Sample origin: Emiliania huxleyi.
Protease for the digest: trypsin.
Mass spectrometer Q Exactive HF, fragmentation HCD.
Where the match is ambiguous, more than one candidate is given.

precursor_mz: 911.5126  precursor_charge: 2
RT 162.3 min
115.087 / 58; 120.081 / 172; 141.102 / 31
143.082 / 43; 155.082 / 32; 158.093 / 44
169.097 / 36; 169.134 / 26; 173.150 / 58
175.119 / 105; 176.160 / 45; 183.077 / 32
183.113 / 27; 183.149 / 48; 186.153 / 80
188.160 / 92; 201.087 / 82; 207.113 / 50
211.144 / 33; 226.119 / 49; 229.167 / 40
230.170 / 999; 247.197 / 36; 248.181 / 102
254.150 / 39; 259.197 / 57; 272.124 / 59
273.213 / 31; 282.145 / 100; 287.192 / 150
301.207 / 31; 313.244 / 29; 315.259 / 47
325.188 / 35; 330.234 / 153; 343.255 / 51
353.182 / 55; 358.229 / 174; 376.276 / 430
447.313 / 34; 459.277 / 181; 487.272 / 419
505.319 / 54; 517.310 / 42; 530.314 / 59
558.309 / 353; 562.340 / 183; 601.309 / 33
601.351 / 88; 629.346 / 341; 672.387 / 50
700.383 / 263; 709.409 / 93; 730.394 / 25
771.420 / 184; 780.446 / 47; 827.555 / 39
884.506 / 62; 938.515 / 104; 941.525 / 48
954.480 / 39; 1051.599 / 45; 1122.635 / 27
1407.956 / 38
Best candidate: (tmt)-GAEAAAALGTAFGEK(tmt)
Probability correct: 0.99
Precursor mass error: +3.8 ppm; Intensity explained: 76%; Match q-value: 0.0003; Precursor neutral mass: 1821.011 Da; Stretches of unproven order: none
Fragment ions:
- 230.170: whole tag
- 376.276: y1
- 487.272: b3
- 558.309: b4
- 629.346: b5
- 700.383: b6
- 771.420: b7
- 562.340: y3
- 459.277: a3
- 358.229: b2
- 120.081: immonium F
- 330.234: a2
- 287.192: b1
- 938.515: y7
- 709.409: y4
- 601.351: a5
- 201.087: int AE
- 884.506: b8
- 530.314: a4
- 272.124: int AEA
- 115.087: int AA-CO
- 259.197: a1
- 505.319: y2
- 672.387: a6
- 941.525: b9
- 780.446: y5
- 1051.599: y8
- 143.082: int AA
- 183.077: int AE-H2O
- 1122.635: y9